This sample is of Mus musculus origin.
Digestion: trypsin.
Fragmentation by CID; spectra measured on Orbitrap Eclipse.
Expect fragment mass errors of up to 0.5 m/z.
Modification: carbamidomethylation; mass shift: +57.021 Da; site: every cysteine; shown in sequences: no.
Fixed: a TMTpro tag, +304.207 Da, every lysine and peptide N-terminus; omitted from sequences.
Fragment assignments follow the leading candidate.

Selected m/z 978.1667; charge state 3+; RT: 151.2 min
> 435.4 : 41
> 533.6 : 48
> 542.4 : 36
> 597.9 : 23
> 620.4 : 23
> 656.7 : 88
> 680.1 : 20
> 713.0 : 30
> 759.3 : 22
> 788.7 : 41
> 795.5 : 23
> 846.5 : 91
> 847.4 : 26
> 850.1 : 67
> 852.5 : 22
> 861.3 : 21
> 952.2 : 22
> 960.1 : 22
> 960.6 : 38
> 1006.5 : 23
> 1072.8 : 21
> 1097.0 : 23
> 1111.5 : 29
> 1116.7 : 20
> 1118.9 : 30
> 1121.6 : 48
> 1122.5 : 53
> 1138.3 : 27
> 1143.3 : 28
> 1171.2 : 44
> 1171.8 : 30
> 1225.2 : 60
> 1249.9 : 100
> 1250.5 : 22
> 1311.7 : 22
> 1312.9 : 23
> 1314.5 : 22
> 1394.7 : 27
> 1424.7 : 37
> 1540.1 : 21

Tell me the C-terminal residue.
Arginine, i.e. R.

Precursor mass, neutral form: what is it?
2931.478 Da, the result of (m/z minus 1.00728) times 3.

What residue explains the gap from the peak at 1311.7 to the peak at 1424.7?
A gap of 113.0 fits leucine or isoleucine (L/I), residue mass 113.1.

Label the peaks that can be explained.
* 435.4 = y3
* 533.6 = b2
* 620.4 = y5
* 713.0 = b11^2
* 788.7 = b5
* 846.5 = y7
* 847.4 = y7+i
* 850.1 = b13^2
* 861.3 = y14^2
* 1006.5 = y8
* 1116.7 = y19^2
* 1121.6 = y9
* 1143.3 = y20-18^2
* 1249.9 = b20^2
* 1311.7 = b10
* 1314.5 = b21-18^2
* 1394.7 = y11
* 1424.7 = b11

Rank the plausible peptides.
#1 DLPASPVDLVINCLDCPENAFLR (99%)

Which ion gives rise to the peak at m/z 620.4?
The peak at m/z 620.4 is assigned to y5, which represents the last 5 residues (NAFLR), charge 1+.

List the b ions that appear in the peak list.
b2, b5, b10, b11, b13 and b20.

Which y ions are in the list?
y3, y5, y7, y8, y9, y11, y14 and y19.

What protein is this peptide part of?
Enhancer of mRNA-decapping protein 3 (Edc3, Q8K2D3), residues 398 to 420.